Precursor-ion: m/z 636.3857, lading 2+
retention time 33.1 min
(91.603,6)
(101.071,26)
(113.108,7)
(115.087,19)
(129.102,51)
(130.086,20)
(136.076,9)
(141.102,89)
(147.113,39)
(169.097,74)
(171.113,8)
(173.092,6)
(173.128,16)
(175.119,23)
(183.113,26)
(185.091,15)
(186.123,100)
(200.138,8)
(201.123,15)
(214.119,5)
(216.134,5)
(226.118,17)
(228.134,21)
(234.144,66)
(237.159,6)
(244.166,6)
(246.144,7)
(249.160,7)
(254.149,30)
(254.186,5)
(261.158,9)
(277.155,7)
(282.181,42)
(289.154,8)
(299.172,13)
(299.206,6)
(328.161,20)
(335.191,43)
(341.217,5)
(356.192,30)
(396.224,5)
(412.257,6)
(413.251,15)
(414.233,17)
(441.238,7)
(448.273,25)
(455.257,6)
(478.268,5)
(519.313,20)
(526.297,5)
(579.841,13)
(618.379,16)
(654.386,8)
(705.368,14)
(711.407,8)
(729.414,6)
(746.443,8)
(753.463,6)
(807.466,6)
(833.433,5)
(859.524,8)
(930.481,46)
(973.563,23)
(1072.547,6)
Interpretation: IK[Carbamidomethyl]NLQVALTSK
How sure: 0.60
Other possibilities: [Carbamidomethyl]-IKNLQVALTSK, probability 0.10
Too few site-determining ions to place the modification firmly.
Neutral mass: 1270.757 Da
Identified fragments (top candidate):
(91.603,6) "unassigned"
(101.071,26) "imm. Q"
(113.108,7) "unassigned"
(115.087,19) "unassigned"
(129.102,51) "y1-H2O"
(130.086,20) "y1-NH3"
(136.076,9) "unassigned"
(141.102,89) "unassigned"
(147.113,39) "y1"
(169.097,74) "unassigned"
(171.113,8) "unassigned"
(173.092,6) "unassigned"
(173.128,16) "unassigned"
(175.119,23) "unassigned"
(183.113,26) "unassigned"
(185.091,15) "unassigned"
(186.123,100) "unassigned"
(200.138,8) "unassigned"
(201.123,15) "unassigned"
(214.119,5) "unassigned"
(216.134,5) "y2-H2O"
(226.118,17) "unassigned"
(228.134,21) "unassigned"
(234.144,66) "y2"
(237.159,6) "unassigned"
(244.166,6) "unassigned"
(246.144,7) "unassigned"
(249.160,7) "unassigned"
(254.149,30) "unassigned"
(254.186,5) "unassigned"
(261.158,9) "unassigned"
(277.155,7) "unassigned"
(282.181,42) "b2-NH3"
(289.154,8) "unassigned"
(299.172,13) "int. QVA"
(299.206,6) "b2"
(328.161,20) "unassigned"
(335.191,43) "y3"
(341.217,5) "int. LQV"
(356.192,30) "int. NLQ"
(396.224,5) "b3-NH3"
(412.257,6) "int. LQVA"
(413.251,15) "b3"
(414.233,17) "unassigned"
(441.238,7) "unassigned"
(448.273,25) "y4"
(455.257,6) "int. NLQV"
(478.268,5) "unassigned"
(519.313,20) "y5"
(526.297,5) "unassigned"
(579.841,13) "y10++"
(618.379,16) "y6"
(654.386,8) "b5"
(705.368,14) "unassigned"
(711.407,8) "unassigned"
(729.414,6) "y7-NH3"
(746.443,8) "y7"
(753.463,6) "b6"
(807.466,6) "b7-NH3"
(833.433,5) "unassigned"
(859.524,8) "y8"
(930.481,46) "unassigned"
(973.563,23) "y9"
(1072.547,6) "unassigned"

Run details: Taxon: Homo sapiens. The study examines how intrinsic aging and photoaging change the proteomic composition of the human dermal extracellular matrix. Skin from six donors in two groups (likely young and aged) was sampled at the hip, the inner arm (sun-protected) and the forearm (sun-exposed). Each sample was split into sequential cellular, soluble ECM and insoluble ECM fractions, which were analysed separately. Conditions of this sample: material: skin, forearm (sun-exposed). Proteins were cut into peptides with trypsin. Run on LTQ Orbitrap Velos.